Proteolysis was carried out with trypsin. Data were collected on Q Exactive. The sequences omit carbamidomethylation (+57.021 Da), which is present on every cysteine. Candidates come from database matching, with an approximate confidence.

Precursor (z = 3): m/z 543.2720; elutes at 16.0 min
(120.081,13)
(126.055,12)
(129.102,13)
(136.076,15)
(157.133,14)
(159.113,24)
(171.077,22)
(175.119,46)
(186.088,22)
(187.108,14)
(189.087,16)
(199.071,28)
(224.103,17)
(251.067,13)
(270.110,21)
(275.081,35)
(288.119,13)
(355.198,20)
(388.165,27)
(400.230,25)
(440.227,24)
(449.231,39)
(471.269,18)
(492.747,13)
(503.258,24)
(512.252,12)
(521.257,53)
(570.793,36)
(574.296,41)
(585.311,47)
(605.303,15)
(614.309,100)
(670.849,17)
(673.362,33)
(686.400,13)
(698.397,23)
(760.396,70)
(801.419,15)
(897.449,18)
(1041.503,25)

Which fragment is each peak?
614.309 (y12²⁺); 760.396 (y7); 521.257 (y10²⁺); 175.119 (y1); 574.296 (y5); 449.231 (y8²⁺); 570.793 (y11²⁺); 673.362 (y6); 199.071 (b2-H2O); 1041.503 (y10); 159.113 (int(SV-CO)); 503.258 (y4); 440.227 (y8-H2O²⁺); 270.110 (b3-H2O); 897.449 (y8); 670.849 (y13²⁺); 189.087 (a2); 605.303 (y12-H2O²⁺); 187.108 (int(SV)); 492.747 (y9²⁺); 288.119 (b3); 512.252 (y10-H2O²⁺)

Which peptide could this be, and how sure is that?
* ESALSVGSHSVAAQER (prob. 99%)